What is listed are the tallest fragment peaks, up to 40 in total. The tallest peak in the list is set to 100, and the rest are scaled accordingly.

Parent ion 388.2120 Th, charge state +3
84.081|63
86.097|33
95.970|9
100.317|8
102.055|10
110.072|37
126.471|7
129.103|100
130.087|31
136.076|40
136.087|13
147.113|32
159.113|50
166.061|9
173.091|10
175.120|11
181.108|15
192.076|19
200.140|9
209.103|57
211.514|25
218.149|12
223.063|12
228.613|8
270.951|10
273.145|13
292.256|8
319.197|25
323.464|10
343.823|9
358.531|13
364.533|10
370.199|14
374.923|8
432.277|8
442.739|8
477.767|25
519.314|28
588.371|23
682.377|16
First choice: AHSGKYSITAK (99%)
Formula: C51H83N15O16
Precursor error: -0.0 ppm
Backbone bonds with an ion: 8 of 10
Taxon: Mus musculus
Measured neutral mass: 1161.614 Da
Order not shown by the fragments: S3-K5
Ions assigned:
K-17 immonium	84.081
L/I immonium	86.097
H immonium	110.072
y1-18	129.103
y1-17	130.087
Y immonium	136.076
y1	147.113
internal TA	173.091
a2	181.108
y2-18	200.140
b2	209.103
y2	218.149
y3	319.197
y10^3	364.533
y4	432.277
y9^2	477.767
y5	519.314
y6	682.377

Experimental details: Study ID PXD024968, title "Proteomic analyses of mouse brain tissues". Sample organism: Mus musculus. Tissue proteins run briefly into an SDS-PAGE gel, single band excised, trypsin digested; label-free shotgun LC-MS/MS on a Q Exactive HF; Mascot search against mouse SwissProt. The protein sample was treated with trypsin for digestion. Tandem mass spectra were obtained on Q Exactive HF by means of HCD fragmentation.